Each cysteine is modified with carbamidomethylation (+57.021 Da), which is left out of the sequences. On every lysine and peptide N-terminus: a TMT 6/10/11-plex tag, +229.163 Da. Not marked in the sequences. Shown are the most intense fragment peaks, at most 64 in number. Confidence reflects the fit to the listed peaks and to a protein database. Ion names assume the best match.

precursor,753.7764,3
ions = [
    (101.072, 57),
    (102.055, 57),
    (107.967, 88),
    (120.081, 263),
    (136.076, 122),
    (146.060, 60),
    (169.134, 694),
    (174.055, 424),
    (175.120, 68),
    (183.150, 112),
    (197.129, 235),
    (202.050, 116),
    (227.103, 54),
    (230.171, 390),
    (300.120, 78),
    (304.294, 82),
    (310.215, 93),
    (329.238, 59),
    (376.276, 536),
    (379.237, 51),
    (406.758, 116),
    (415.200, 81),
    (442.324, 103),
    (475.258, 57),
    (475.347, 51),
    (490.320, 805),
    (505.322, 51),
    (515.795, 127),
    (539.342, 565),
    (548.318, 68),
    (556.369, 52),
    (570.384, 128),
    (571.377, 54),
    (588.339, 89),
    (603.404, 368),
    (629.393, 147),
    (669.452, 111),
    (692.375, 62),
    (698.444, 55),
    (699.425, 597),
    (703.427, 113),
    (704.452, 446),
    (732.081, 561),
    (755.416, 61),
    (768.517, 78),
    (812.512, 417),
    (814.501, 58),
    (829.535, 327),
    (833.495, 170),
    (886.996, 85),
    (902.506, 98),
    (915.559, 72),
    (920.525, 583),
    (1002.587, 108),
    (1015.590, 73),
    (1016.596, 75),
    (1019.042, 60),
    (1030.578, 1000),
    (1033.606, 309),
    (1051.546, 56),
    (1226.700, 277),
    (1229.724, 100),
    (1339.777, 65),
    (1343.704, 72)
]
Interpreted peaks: y1 +K (376.276); y2 +N (490.320); y3 +L (603.404); y4 +T (704.452); y5 +E (833.495); y6 +S (920.525); y7 +L (1033.606); y9 +PV (1229.724); b1 +V (329.238); b2 +I (442.324); b3 +Q (570.384); b4 +E (699.425); b5 +I (812.512); b6 +W(+31.99) (1030.578); b8 +PV (1226.700); b9 +L (1339.777); a6 (1002.587); internal-PV-CO (169.134); internal-PV (197.129); internal-PVL (310.215); internal-W(+31.99)PV (415.200); immonium Q (101.072); immonium E (102.055); tag ion (230.171)
Peptide candidates:
1. VIQEIW(+31.99)PVLSETLNK - good
Chemical formula: C98[13C]8H173N21[15N]2O30 | Precursor error: +6.5 ppm | Matched intensity: 61% | Bond coverage: 13 of 14 | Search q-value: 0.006 | Protein match: Transportin 3 (Tnpo3, D4AAM0) | Position in protein: 637-651 | Protein's organism: Rattus norvegicus | Precursor neutral mass: 2258.307 Da

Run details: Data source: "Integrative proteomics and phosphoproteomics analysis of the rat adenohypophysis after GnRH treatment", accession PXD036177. This one is from Rattus norvegicus. Sample details: material: adenohypophysis; multiplexed conditions: negative control and GnRH (gonadorelin) treated. Proteolytic enzyme: trypsin. Acquisition: HCD on Q Exactive HF.